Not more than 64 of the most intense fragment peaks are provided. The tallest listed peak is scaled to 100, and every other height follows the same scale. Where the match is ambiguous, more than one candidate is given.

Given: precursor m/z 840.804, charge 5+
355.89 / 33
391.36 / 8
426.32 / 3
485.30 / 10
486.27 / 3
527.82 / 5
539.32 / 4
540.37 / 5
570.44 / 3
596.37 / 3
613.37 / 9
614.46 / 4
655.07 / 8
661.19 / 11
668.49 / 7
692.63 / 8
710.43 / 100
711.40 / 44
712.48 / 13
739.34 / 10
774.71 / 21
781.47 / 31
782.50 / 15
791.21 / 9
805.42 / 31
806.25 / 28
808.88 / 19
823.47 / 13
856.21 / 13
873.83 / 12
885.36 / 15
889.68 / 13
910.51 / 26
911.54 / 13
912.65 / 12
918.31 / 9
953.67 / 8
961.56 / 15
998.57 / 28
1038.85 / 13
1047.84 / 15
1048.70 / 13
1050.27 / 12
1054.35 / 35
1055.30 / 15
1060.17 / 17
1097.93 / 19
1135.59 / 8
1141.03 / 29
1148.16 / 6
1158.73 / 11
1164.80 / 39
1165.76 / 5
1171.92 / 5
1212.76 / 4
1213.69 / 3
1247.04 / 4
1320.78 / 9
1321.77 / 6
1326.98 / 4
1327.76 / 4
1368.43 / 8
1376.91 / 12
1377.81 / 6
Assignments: y5++ = 355.89, y6++ = 391.36, y3 = 485.30, y3 13C = 486.27, y4-NH3 = 596.37, y4 = 613.37, y4 13C = 614.46, y11++ or b18+++ = 661.19, y5 = 710.43, y5 13C = 711.40, y13++ = 774.71, y6 = 781.47, y6 13C = 782.50, b22+++ = 808.88, b24+++ = 885.36, y7 = 910.51, y7 13C = 911.54, b25+++ = 918.31, y16++ or y25+++ = 953.67, b19++ = 1047.84, y18++ = 1054.35, b29+++ = 1060.17, b30+++ = 1097.93, b21++ = 1148.16, b22++ = 1212.76, y22++ = 1247.04, y11 = 1320.78, y11 13C = 1321.77, b24++ = 1326.98, b25++ = 1376.91
Likeliest peptide: N(deam)PFNKPNIETGENHN(deam)GQSISNENDVKPISIEAPQFYR
ID confidence: less likely, 15%
Close rivals: NPFNKPNIETGENHN(deam)GQSISN(deam)ENDVKPISIEAPQFYR (less likely, 10%); NPFN(deam)KPNIETGENHN(deam)GQSISNENDVKPISIEAPQFYR (less likely, 5%); NPFNKPNIETGENHN(deam)GQ(deam)SISNENDVKPISIEAPQFYR (less likely, 5%); none of these (more likely than not, 65%)
Too few site-determining ions to place the modification firmly.
Precursor neutral mass: 4198.984 Da

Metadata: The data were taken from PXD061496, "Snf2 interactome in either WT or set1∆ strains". Biological source: Saccharomyces cerevisiae. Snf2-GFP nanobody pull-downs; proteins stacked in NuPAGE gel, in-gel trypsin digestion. The sample: material: Snf2-GFP affinity purification; extract: GFP nanobody pull-down, in-gel trypsin digest. Digestion enzyme: trypsin. MS instrument: Orbitrap Fusion. Expect fragment mass errors of up to 0.5 m/z.